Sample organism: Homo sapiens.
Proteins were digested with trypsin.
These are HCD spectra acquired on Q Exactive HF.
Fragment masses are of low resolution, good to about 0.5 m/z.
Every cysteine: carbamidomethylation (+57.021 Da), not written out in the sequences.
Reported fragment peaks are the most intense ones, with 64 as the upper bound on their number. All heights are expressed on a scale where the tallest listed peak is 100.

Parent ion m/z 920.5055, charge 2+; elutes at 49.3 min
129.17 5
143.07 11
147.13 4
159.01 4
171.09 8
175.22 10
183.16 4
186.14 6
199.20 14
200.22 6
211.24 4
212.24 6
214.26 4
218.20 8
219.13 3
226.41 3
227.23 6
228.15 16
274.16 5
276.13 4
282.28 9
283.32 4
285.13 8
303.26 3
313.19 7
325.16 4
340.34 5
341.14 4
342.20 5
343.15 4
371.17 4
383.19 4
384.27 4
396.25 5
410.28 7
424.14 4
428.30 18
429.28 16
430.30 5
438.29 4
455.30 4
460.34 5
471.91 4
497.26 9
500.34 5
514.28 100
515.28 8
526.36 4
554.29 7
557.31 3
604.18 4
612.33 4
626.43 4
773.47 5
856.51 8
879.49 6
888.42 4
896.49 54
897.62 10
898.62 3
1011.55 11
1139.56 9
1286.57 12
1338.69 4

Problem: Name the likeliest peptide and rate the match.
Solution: QVLSRVNTLEEGKGGPR (98%)

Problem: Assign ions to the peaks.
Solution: 175.22 [y1], 514.28 [y5], 471.91 [y9^2], 856.51 [y16^2], 228.15 [b2], 428.30 [b4], 1011.55 [b9], 497.26 [y5-NH3], 554.29 [y6-NH3], 1139.56 [y11-H2O], 211.24 [b2-NH3], 410.28 [b4-H2O], 313.19 [a3], 515.28 [y5 M+1]

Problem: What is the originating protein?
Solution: Neuronal pentraxin-1 (NPTX1, Q15818), residues 176 to 192.